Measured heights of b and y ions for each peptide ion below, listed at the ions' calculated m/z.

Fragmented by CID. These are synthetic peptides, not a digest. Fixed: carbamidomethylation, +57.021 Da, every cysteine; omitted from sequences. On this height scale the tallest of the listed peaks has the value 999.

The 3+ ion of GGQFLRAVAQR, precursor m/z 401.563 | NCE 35
175.119 20 y(1)
187.611 30 y(3)^2
237.145 40 y(4)^2
243.109 110 b(3)
272.664 20 y(5)^2
303.178 90 y(2)
330.185 170 b(6)^2
350.714 240 y(6)^2
365.703 190 b(7)^2
374.215 729 y(3)
390.177 140 b(4)
407.256 240 y(7)^2
415.238 430 b(8)^2
450.756 80 b(9)^2
473.283 120 y(4)
480.791 999 y(8)^2
503.261 50 b(5)
514.785 20 b(10)^2
544.320 390 y(5)
573.331 10 y(10)^2
659.362 40 b(6)
730.399 60 b(7)
829.468 10 b(8)

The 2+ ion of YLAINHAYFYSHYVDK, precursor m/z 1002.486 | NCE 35
348.192 71 b(3)
361.208 35 y(3)
461.276 12 b(4)
524.271 153 y(4)
575.319 24 b(5)
628.809 12 b(10)^2
646.801 24 y(10)^2
661.330 165 y(5)
672.325 12 b(11)^2
712.378 270 b(6)
740.854 176 b(12)^2
748.362 200 y(6)
772.352 129 y(12)^2
783.415 458 b(7)
822.386 635 b(13)^2
828.894 165 y(13)^2
864.412 611 y(14)^2
871.920 482 b(14)^2
911.426 223 y(7)
920.954 165 y(15)^2
929.433 999 b(15)^2
946.478 270 b(8)
1058.494 470 y(8)
1093.547 270 b(9)
1221.557 705 y(9)
1256.610 341 b(10)
1292.595 635 y(10)
1343.642 59 b(11)
1429.654 341 y(11)
1480.701 200 b(12)
1543.696 411 y(12)
1643.764 200 b(13)
1656.781 71 y(13)
1727.818 12 y(14)
1742.833 82 b(14)

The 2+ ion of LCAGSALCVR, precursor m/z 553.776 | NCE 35
175.119 30 y(1)
274.187 340 y(2)
309.673 30 y(5)^2
345.159 130 b(3)
381.700 20 y(7)^2
402.181 40 b(4)
434.218 150 y(3)
489.213 90 b(5)
497.234 210 y(9)^2
547.302 210 y(4)
560.250 10 b(6)
618.339 160 y(5)
673.334 60 b(7)
705.371 100 y(6)
762.393 430 y(7)
833.430 999 y(8)
932.433 50 b(9)
993.460 20 y(9)

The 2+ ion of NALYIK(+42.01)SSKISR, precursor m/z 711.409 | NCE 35
262.151 120 y(2)
299.171 539 b(3)
339.201 10 y(6)^2
375.235 210 y(3)
424.253 60 y(7)^2
460.248 10 b(8)^2
462.235 320 b(4)
480.795 110 y(8)^2
503.330 160 y(4)
524.295 10 b(9)^2
562.327 609 y(9)^2
575.319 110 b(5)
580.837 10 b(10)^2
590.362 260 y(5)
618.869 539 y(10)^2
624.353 40 b(11)^2
654.388 230 y(11)^2
677.394 769 y(6)
745.424 90 b(6)
832.456 50 b(7)
847.500 999 y(7)
919.488 30 b(8)
960.584 969 y(8)
1047.583 60 b(9)
1123.647 799 y(9)
1160.667 160 b(10)
1236.731 100 y(10)
1247.699 60 b(11)

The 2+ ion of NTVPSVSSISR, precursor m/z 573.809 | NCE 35
216.098 100 b(2)
315.166 190 b(3)
416.730 50 y(8)^2
466.264 90 y(9)^2
549.299 40 y(5)
598.320 10 b(6)
832.452 999 y(8)
931.521 80 y(9)

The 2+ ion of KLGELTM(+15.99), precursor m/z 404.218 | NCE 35
166.053 519 y(1)
242.186 200 b(2)
267.101 559 y(2)
299.208 50 b(3)
380.185 420 y(3)
428.250 390 b(4)
509.228 50 y(4)
541.334 579 b(5)
566.249 350 y(5)
642.382 999 b(6)
679.333 20 y(6)

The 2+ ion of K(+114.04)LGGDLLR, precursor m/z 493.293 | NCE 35
175.119 30 y(1)
288.203 20 y(2)
293.153 10 b(5)^2
356.229 260 b(2)
401.287 110 y(3)
413.251 50 b(3)
470.272 20 b(4)
516.314 20 y(4)
573.336 70 y(5)
585.299 50 b(5)
630.357 999 y(6)
698.383 20 b(6)
743.441 80 y(7)
811.467 40 b(7)

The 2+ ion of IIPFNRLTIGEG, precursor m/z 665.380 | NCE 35
227.175 10 b(2)
552.296 999 y(10)^2
627.864 80 b(11)^2
955.572 20 b(8)
1068.656 20 b(9)
1103.584 90 y(10)